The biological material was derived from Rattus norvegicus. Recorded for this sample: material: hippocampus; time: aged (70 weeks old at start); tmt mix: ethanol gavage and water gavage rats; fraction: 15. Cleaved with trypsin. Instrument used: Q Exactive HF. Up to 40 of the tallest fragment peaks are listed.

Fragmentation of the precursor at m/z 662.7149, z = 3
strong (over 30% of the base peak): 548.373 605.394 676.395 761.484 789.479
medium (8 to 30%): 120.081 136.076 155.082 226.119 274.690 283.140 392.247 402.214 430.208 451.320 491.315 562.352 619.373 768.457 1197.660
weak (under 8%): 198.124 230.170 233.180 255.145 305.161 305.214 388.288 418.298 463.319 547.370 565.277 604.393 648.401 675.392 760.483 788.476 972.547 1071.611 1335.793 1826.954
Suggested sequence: (tmtpro)-SVAGGIPGAGFYGPK(tmtpro) [0.99]
PTMs: a TMTpro tag on the N-terminus and a TMTpro tag on K15
Chemical formula: C80[13C]14H146N18[15N]4O24
Theoretical neutral mass: 1985.1231 Da
Cleavages seen: 12 of 14
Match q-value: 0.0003
Protein's organism: Rattus norvegicus
Measured neutral mass: 1985.123 Da
Order not fixed by the main ion series: P7-A9
Fragment assignments: imm. F (120.081), imm. Y (136.076), PG internal (155.082), PGA internal (226.119), y2²⁺ (274.690), PGAG internal (283.140), intact tag (305.214), b1 (392.247), PGAGF internal (430.208), y1 (451.320), a2 (463.319), b2 (491.315), y2 (548.373), b3 (562.352), y3 (605.394), b4 (619.373), a5 (648.401), b5 (676.395), a6 (761.484), y4 (768.457), b6 (789.479), y6 (972.547), b10 (1071.611), y9 (1197.660)